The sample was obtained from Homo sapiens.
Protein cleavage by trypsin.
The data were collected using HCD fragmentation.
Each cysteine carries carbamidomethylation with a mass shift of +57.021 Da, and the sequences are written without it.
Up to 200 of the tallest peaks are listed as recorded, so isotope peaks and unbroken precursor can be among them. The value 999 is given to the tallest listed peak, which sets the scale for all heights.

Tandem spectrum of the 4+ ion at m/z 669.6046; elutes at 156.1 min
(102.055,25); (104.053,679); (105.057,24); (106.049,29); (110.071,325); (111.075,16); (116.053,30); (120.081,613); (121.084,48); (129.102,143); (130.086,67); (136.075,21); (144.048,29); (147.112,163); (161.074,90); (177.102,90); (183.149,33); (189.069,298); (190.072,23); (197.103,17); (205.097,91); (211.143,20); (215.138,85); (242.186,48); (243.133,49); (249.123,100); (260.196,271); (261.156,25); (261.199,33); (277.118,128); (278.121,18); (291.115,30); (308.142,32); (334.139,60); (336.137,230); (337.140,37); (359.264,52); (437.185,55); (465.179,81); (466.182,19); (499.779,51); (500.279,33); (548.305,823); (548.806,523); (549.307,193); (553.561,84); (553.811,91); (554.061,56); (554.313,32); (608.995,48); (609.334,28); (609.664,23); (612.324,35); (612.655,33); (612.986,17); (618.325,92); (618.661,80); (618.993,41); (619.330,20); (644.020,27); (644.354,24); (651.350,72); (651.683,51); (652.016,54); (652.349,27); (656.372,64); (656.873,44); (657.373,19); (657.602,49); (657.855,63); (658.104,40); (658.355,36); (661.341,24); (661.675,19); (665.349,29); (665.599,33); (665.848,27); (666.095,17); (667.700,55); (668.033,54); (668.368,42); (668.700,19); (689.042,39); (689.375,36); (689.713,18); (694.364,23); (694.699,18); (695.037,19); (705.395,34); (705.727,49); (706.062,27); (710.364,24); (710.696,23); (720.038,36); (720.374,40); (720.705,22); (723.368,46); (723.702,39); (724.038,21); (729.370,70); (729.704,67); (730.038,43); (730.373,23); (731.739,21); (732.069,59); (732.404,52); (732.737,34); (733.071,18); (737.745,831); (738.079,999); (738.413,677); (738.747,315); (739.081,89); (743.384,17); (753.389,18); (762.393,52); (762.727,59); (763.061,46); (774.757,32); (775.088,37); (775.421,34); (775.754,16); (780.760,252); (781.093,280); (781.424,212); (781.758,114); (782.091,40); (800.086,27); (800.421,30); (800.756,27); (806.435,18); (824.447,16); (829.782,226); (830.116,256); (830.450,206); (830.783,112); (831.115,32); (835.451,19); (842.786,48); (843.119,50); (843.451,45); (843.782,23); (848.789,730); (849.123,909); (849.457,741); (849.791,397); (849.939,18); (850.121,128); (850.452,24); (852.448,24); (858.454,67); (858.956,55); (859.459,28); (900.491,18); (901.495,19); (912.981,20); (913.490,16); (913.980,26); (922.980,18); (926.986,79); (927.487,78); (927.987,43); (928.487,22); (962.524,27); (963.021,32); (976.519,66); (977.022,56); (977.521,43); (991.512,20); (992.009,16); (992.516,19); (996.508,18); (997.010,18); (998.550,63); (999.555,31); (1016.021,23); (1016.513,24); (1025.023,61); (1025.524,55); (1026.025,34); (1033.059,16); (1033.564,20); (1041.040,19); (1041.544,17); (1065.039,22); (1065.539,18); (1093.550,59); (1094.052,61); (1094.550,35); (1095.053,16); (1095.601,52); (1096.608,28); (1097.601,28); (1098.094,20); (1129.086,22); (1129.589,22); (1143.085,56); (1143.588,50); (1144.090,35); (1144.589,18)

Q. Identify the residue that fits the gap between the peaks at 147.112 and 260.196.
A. The residue matching the gap of 113.084 is leucine or isoleucine (L/I), residue mass 113.084.

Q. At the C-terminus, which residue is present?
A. K, that is, lysine.

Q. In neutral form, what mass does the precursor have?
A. 2674.389 Da, obtained as 4 × (m/z − 1.00728).

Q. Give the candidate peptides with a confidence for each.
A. MGFEPLAYRGLETGSREVVSHVIK (secure)

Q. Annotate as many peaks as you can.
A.
| m/z | ion |
|---|---|
| 147.112 | y1 |
| 260.196 | y2 |
| 359.264 | y3 |
| 656.372 | y12^2 |
| 644.020 | y17^3 |
| 667.700 | y18^3 |
| 705.395 | y19^3 |
| 737.745 | y20^3 |
| 780.760 | y21^3 |
| 829.782 | y22^3 |
| 848.789 | y23^3 |
| 189.069 | b2 |
| 336.137 | b3 |
| 465.179 | b4 |
| 129.102 | y1-H2O |
| 130.086 | y1-NH3 |
| 242.186 | y2-H2O |
| 1097.601 | y20-NH3^2 |
| 161.074 | a2 |
| 308.142 | a3 |
| 437.185 | a4 |
| 665.349 | precursor-NH3^4 |
| 177.102 | internal GF-CO |
| 183.149 | internal PL-CO |
| 205.097 | internal GF |
| 211.143 | internal PL |
| 215.138 | internal LE-CO |
| 243.133 | internal LE |
| 249.123 | internal FE-CO |
| 277.118 | internal FE |
| 334.139 | internal GFE |
| 102.055 | immonium E |
| 104.053 | immonium M |
| 110.071 | immonium H |
| 120.081 | immonium F |
| 136.075 | immonium Y |
| 105.057 | immonium M+i |
| 111.075 | immonium H+i |
| 121.084 | immonium F+i |
| 190.072 | b2+i |
| 261.199 | y2+i |
| 278.121 | internal FE+i |
| 337.140 | b3+i |
| 466.182 | b4+i |
| 644.354 | y17^3+i |
| 656.873 | y12^2+i |
| 657.373 | y12^2+2i |
| 665.599 | precursor-NH3^4+i |
| 665.848 | precursor-NH3^4+2i |
| 666.095 | precursor-NH3^4+3i |
| 668.033 | y18^3+i |
| 668.368 | y18^3+2i |
| 668.700 | y18^3+3i |
| 705.727 | y19^3+i |
| 706.062 | y19^3+2i |
| 738.079 | y20^3+i |
| 738.413 | y20^3+2i |
| 738.747 | y20^3+3i |
| 781.093 | y21^3+i |
| 781.424 | y21^3+2i |
| 781.758 | y21^3+3i |
| 830.116 | y22^3+i |
| 830.450 | y22^3+2i |
| 830.783 | y22^3+3i |
| 849.123 | y23^3+i |
| 849.457 | y23^3+2i |
| 849.791 | y23^3+3i |
| 1098.094 | y20-NH3^2+i |

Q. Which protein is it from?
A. 4-hydroxyphenylpyruvate dioxygenase (HPD, P32754), residues 40 to 63.